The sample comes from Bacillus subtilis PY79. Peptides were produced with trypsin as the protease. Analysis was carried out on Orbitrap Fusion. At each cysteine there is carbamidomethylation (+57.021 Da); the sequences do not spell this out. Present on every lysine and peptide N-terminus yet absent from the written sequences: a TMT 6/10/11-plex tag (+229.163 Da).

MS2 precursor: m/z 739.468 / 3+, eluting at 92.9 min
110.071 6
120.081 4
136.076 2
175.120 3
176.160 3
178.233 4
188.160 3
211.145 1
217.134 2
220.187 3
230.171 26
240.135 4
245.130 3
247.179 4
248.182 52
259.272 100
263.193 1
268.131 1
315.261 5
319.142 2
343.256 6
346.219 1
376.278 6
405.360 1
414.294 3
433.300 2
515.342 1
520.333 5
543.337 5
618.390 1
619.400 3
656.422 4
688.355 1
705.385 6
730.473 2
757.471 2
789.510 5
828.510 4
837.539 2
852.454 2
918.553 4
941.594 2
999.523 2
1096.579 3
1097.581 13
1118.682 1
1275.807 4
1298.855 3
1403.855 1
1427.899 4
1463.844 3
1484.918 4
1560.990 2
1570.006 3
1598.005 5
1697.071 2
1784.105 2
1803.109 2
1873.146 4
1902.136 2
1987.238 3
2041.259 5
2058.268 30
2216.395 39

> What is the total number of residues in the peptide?
A total of 15 residues.

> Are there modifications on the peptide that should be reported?
No, nothing to report.

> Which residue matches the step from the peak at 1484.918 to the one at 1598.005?
It works out to 113.087, which fits leucine or isoleucine (L/I) (residue mass 113.084).

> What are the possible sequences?
LAELTALKEGLVSGK (99%)

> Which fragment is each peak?
tag ion (230.171), a1 (315.261), b1 (343.256), y1 (376.278), b2 (414.294), y2 (433.300), a3 (515.342), y3 (520.333), b3 (543.337), y4 (619.400), b4 (656.422), y10(2+) (730.473), b5 (757.471), y6 (789.510), b6 (828.510), y12(2+) (837.539), y7 (918.553), b7 (941.594), y8 (1275.807), b8 (1298.855), b9 (1427.899), b10 (1484.918), y11 (1560.990), a11 (1570.006), b11 (1598.005), b12 (1697.071), b13 (1784.105), y13 (1803.109), precursor (2216.395)

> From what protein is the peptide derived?
5-methyltetrahydropteroyltriglutamate--homocysteine methyltransferase (metE, P80877), residues 354 to 368.

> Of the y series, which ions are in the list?
y1, y2, y3, y4, y6, y7, y8, y10, y11, y12 and y13.